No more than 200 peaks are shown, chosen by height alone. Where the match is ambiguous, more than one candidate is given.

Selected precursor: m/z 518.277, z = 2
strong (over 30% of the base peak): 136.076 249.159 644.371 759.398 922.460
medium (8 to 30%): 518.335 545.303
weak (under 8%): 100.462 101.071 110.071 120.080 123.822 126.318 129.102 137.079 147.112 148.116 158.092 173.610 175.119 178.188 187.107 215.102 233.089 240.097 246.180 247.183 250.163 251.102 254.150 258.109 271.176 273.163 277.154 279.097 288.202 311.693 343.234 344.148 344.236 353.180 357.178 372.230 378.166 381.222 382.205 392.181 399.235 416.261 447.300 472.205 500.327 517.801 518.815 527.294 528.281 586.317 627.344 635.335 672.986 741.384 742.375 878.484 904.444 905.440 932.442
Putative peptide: IYDVEQLR [99%]
Formula: C46H74N12O15
Calculated mass: 1034.5397 Da
Matched intensity: 85%
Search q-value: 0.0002
Order not shown by the fragments: none
Ions assigned: 101.071 is immonium Q, 136.076 is immonium Y, 137.079 is immonium Y iso1, 158.092 is y1-NH3, 175.119 is y1, 187.107 is int DV-CO, 215.102 is int DV, 240.097 is int EQ-H2O, 249.159 is a2, 250.163 is a2 iso1, 251.102 is int YD-CO, 258.109 is int EQ, 271.176 is y2-NH3, 277.154 is b2, 279.097 is int YD, 288.202 is y2, 344.148 is int DVE, 357.178 is int VEQ, 378.166 is int YDV, 392.181 is b3, 399.235 is y3-NH3, 416.261 is y3, 472.205 is int DVEQ, 527.294 is y4-H2O, 528.281 is y4-NH3, 545.303 is y4, 627.344 is y5-NH3, 644.371 is y5, 741.384 is y6-H2O, 742.375 is y6-NH3, 759.398 is y6, 904.444 is y7-H2O, 905.440 is y7-NH3, 922.460 is y7

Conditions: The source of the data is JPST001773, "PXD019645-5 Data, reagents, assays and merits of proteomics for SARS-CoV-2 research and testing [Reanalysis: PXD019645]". For digestion, trypsin was used. The peptides were measured on Orbitrap Fusion Lumos.